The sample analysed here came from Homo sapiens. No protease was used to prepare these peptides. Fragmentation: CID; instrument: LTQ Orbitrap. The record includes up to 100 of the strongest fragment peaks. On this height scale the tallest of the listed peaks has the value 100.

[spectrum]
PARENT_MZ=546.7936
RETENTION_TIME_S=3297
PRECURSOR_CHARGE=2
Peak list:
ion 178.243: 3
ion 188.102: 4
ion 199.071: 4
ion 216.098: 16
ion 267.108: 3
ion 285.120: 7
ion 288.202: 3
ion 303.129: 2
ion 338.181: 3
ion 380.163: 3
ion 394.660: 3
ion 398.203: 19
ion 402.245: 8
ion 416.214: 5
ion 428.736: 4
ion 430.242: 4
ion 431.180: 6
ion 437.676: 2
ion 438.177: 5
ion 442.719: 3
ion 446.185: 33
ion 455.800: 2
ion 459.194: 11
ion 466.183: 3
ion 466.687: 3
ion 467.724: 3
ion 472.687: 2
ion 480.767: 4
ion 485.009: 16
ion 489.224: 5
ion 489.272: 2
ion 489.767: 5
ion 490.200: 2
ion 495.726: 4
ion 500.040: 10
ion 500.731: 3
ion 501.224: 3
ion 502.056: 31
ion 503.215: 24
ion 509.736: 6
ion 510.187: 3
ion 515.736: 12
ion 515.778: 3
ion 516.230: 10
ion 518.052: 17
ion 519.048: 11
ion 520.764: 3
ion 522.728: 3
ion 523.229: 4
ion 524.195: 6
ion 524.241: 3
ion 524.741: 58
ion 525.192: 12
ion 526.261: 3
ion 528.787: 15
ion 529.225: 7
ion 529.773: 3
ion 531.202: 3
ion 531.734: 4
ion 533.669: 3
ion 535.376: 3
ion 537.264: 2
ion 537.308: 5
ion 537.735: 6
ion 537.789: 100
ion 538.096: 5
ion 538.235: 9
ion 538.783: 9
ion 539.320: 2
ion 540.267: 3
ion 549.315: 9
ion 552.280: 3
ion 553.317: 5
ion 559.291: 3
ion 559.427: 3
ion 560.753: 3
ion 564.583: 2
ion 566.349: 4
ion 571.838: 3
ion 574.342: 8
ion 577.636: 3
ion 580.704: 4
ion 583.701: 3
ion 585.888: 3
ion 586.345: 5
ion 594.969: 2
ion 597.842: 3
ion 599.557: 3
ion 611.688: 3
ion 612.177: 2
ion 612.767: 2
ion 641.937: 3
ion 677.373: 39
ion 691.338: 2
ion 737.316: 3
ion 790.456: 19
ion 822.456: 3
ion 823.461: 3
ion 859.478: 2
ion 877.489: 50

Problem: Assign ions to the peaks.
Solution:
* 288.202 = y2 +LR
* 402.245 = y3 +N
* 549.315 = y4 +F
* 677.373 = y5 +Q
* 790.456 = y6 +I
* 877.489 = y7 +S
* 489.767 = y8++ +T
* 216.098 = b2 +NT
* 303.129 = b3 +S
* 416.214 = b4 +I
* 691.338 = b6 +QF
* 859.478 = y7-H2O
* 430.242 = y7-H2O++
* 480.767 = y8-H2O++
* 199.071 = b2-NH3
* 285.120 = b3-H2O
* 398.203 = b4-H2O
* 526.261 = b5-H2O
* 188.102 = a2
* 537.789 = p-H2O++

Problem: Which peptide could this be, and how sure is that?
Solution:
  NTSIQFNLR (prob. 0.99)